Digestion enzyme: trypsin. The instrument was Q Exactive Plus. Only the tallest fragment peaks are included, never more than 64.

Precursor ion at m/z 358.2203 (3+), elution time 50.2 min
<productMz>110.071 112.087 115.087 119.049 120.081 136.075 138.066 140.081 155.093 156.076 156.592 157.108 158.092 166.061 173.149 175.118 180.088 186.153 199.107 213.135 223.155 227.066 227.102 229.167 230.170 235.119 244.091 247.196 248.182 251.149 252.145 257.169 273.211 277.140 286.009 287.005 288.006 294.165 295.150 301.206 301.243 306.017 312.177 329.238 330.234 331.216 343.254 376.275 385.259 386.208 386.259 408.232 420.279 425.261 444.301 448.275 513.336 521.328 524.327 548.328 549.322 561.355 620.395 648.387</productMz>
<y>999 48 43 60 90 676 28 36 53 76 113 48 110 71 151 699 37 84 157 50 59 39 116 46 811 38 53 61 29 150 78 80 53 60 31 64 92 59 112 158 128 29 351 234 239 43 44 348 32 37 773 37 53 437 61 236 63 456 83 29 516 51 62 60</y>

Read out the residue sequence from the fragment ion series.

The precursor sits at m/z 358.2203 with charge 3+, so the neutral mass is 1071.639 Da.

y series | from C-terminus | start H2O + H+ (19.018):
y1 175.118: +156.100 = R
y2 312.177: +137.059 = H
y3 425.261: +113.084 = L/I
y4 524.327: +99.066 = V
The whole peptide (MH+) lies 548.32 above the last y ion, matching a gap, perhaps R + Y, after taking off the terminal +229.16

b ladder, starting at 1.007 for a proton, read from the N-terminus:
b1 329.238: +328.231 = V with the terminal +229.16
b2 386.259: +57.021 = G
b3 549.322: +163.063 = Y
b4 648.387: +99.065 = V
Subtract the last b ion from the whole peptide (MH+, less water): 406.25 = an unresolved gap

For the matched peptide, (tmt)-VGYVLHR, the calculated mass is 1071.639 Da. Caveat: nothing in these steps tells L from I.

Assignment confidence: very high
Peak labels:
  175.12 y1
  312.18 y2
  156.59 y2^2
  425.26 y3
  213.14 y3^2
  524.33 y4
  329.24 b1
  386.26 b2
  549.32 b3
  648.39 b4
  157.11 y1-H2O
  158.09 y1-NH3
  294.17 y2-H2O
  295.15 y2-NH3
  408.23 y3-NH3
  301.24 a1
  521.33 a3
  620.40 a4
  223.16 int LH-CO
  251.15 int LH
  110.07 Imm-H
  112.09 Imm-R-NH3
  136.08 Imm-Y
  230.17 intact tag